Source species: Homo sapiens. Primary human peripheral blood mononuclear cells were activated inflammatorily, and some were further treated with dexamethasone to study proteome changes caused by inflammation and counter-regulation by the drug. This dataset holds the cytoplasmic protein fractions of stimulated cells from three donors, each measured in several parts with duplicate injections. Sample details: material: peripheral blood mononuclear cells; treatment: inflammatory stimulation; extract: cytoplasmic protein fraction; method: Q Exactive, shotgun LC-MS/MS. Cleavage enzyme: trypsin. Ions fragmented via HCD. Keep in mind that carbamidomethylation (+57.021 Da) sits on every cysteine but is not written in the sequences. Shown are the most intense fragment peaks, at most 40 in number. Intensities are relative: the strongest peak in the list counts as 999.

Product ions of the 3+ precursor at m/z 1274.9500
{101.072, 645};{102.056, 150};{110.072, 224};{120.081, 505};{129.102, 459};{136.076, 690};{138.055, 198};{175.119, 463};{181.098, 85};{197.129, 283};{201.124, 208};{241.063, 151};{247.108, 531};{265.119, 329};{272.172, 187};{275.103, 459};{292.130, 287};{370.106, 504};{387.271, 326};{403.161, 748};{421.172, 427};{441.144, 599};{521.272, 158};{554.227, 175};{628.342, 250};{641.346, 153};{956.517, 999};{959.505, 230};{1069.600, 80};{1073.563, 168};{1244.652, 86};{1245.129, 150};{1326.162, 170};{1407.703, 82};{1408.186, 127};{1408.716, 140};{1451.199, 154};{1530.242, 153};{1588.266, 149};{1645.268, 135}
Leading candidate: EYQLNDSASYYLNDLDRISQSNYIPTQQDVLR picked at isotope +1 (moderate, 80%); EYQLN[Deamidated]DSASYYLNDLDRISQSNYIPTQQDVLR (very low, 10%)
Deamidation and a 13C precursor both add about 1 Da.
Observed mass: 3821.828 Da (M+1 peak)
Assignments, assuming the first:
  956.517 y8
  403.161 b3-H2O
  136.076 immonium Y
  101.072 immonium Q
  175.119 y1
  275.103 b2-H2O
  421.172 b3
  265.119 a2
  387.271 y3
  292.130 internal YQ
  959.505 y16^2+
  201.124 internal IS
  1326.162 y22^2+
  1073.563 y18^2+
  1451.199 y24^2+
  1530.242 y26^2+
  102.056 a1
  1244.652 y21^2+
  1407.703 y23^2+
  1069.600 y9